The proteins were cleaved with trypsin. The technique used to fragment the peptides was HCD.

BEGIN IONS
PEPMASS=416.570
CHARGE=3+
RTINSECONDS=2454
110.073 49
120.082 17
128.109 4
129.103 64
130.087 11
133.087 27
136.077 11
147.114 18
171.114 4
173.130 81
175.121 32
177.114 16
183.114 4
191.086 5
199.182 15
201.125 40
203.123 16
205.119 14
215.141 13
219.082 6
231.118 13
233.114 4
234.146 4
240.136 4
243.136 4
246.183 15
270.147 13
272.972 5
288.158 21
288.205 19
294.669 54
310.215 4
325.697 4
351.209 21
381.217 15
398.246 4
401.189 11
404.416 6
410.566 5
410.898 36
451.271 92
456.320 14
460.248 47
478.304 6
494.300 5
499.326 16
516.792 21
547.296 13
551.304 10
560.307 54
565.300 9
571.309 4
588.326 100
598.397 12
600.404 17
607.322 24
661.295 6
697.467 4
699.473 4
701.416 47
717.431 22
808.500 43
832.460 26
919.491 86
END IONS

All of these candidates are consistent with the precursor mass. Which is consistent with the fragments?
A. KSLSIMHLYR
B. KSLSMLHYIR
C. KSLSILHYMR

B, KSLSMLHYIR. A count of matched b and y ions gives 9 for A, 13 for B and 6 for C.

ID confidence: 90%
Fragment assignments:
588.326: y(4)
451.271: y(3)
919.491: y(7)
173.130: int SL-CO
294.669: y(4) 2+
560.307: y(9) 2+
110.073: imm. H
460.248: y(7) 2+
701.416: y(5)
201.125: int SL
410.898: prec-NH3 3+
175.121: y(1)
832.460: y(6)
288.158: int SLS
351.209: y(5) 2+
516.792: y(8) 2+
288.205: y(2)
270.147: int SLS-H2O
547.296: b(5)
136.077: imm. Y
551.304: y(9)-H2O 2+
219.082: int SM
191.086: int SM-CO
410.566: prec-H2O 3+
398.246: b(4)-H2O
183.114: int SL-H2O
571.309: y(4)-NH3